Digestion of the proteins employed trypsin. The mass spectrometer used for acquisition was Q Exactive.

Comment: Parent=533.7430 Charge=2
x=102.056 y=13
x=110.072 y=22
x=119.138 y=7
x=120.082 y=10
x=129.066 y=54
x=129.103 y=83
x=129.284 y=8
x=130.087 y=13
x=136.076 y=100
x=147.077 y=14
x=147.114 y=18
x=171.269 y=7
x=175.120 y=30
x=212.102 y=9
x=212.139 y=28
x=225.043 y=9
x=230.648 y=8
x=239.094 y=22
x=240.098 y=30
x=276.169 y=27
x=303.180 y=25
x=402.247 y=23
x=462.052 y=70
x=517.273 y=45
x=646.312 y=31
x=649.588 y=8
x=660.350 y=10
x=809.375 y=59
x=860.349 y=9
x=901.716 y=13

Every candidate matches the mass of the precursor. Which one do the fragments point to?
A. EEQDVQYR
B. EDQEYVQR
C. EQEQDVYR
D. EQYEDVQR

Result: D, EQYEDVQR. The b and y ion matches total 1 for A, 3 for B, 2 for C and 6 for D.

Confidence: 99%
Fragment assignments:
m/z 102.056: a1
m/z 136.076: Imm-Y
m/z 175.120: y1
m/z 240.098: b2-H2O
m/z 303.180: y2
m/z 402.247: y3
m/z 517.273: y4
m/z 646.312: y5
m/z 809.375: y6